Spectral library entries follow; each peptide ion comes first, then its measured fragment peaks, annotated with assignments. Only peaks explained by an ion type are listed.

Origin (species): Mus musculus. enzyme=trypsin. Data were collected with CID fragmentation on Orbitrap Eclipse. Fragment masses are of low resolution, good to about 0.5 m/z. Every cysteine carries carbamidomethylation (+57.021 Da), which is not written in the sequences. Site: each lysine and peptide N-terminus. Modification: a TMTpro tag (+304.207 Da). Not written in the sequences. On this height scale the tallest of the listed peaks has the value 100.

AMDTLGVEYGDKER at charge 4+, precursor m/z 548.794
418.96;26.10 [b5^2] / 426.47;5.87 [y4^2] / 434.19;8.13 [y8^3] / 453.00;8.30 [y9^3] /
454.93;21.52 [y5^2] / 490.83;9.79 [y10^3] / 496.74;16.32 [b7^2] / 536.58;32.52 [y6^2] /
561.52;6.60 [b8^2] / 600.83;39.38 [y7^2] / 643.20;8.97 [b9^2] / 650.31;18.36 [y8^2] /
678.85;100.00 [y9^2] / 705.35;9.59 [b4-18] / 706.34;4.04 [b4-18+i] / 723.40;22.97 [b4] /
724.40;7.45 [b4+i] / 735.78;9.47 [y10^2] / 836.49;3.92 [b5] / 893.40;9.87 [b6] /
894.47;3.93 [b6+i]
Posterior probability: 0.99

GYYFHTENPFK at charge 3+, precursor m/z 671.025
451.30;20.34 [y1] / 486.83;25.22 [b5^2] / 528.24;10.46 [b6-18^2] / 537.40;33.45 [b6^2] /
579.80;18.48 [y7-18^2] / 588.83;12.26 [y7^2] / 592.85;32.18 [b7-18^2] / 598.46;12.12 [y2] /
601.90;42.90 [b7^2] / 653.40;7.06 [y8-18^2] / 658.75;87.16 [b8^2] / 688.41;8.56 [b3] /
695.49;100.00 [y3] / 696.42;18.01 [y3+i] / 781.12;11.47 [b10^2] / 809.48;42.75 [y4] /
835.46;37.11 [b4] / 938.55;20.46 [y5] / 972.53;11.78 [b5] / 1039.58;14.16 [y6]
Posterior probability: 0.99